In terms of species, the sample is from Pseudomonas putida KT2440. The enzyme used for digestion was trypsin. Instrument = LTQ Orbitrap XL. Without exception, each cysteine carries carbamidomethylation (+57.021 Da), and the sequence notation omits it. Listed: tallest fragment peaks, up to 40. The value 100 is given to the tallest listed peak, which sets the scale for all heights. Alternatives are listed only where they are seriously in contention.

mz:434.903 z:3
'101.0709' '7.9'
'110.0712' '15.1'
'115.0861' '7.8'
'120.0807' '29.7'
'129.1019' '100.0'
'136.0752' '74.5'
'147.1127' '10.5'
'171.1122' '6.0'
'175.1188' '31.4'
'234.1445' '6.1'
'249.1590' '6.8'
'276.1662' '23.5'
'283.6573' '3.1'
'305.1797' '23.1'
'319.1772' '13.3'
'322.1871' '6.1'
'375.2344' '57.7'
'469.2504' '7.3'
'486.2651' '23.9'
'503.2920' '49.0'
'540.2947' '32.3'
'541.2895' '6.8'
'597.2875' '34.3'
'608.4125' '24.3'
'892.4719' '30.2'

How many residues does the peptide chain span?
The peptide has 11 residues.

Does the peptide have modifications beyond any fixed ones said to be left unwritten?
Negative.

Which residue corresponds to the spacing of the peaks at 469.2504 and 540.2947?
The gap equals 71.0443 and corresponds to alanine (A), which has a residue mass of 71.0371.

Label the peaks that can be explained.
{"y1": 175.1188, "y2": 276.1662, "y3": 375.2344, "y4": 503.2920, "b3": 322.1871, "b4": 469.2504, "b5": 540.2947, "b6^2": 319.1772, "y4-NH3": 486.2651, "immonium Q": 101.0709, "immonium H": 110.0712, "immonium F": 120.0807, "immonium Y": 136.0752}

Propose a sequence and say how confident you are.
LAHFAPYQVTR - almost certain, 99%

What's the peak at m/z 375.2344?
That peak, m/z 375.2344, is y3: the last 3 residues (VTR), charge 1+.